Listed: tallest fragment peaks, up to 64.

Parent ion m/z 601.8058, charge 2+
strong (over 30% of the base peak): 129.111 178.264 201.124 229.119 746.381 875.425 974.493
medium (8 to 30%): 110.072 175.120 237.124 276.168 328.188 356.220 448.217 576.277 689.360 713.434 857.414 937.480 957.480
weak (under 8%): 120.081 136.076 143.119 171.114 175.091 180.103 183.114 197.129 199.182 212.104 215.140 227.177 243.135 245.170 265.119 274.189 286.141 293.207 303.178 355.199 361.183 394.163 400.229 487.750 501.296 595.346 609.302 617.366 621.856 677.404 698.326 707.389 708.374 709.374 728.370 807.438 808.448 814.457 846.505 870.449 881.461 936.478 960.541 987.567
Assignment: DLVEGLQSGER, 99%
Elemental formula: C49H83N15O20
Monoisotopic mass: 1201.5939 Da
Precursor mass error: +2.6 ppm
Matched intensity: 57%
Bonds covered: 8 of 10
Protein: UvrABC system protein B (uvrB, Q2K749)
Residues: 152-162
Assignments: 143.119 internal GL-CO, 171.114 internal GL, 175.120 y_1, 201.124 a_2, 229.119 b_2, 286.141 internal VEG, 328.188 b_3, 361.183 y_3, 448.217 y_4, 487.750 y_9^2, 576.277 y_5, 689.360 y_6, 728.370 y_7-H2O, 746.381 y_7, 857.414 y_8-H2O, 875.425 y_8, 974.493 y_9

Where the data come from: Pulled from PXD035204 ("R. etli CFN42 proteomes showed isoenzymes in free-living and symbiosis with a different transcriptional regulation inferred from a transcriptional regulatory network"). Sample species: Rhizobium etli CFN 42. The sample: strain: CFN42; material: bacteroids from root nodules; setting: symbiosis with Phaseolus vulgaris; time: 18 days post-inoculation. The protease used was trypsin. The measurements used LTQ as the mass spectrometer and HCD for fragmentation.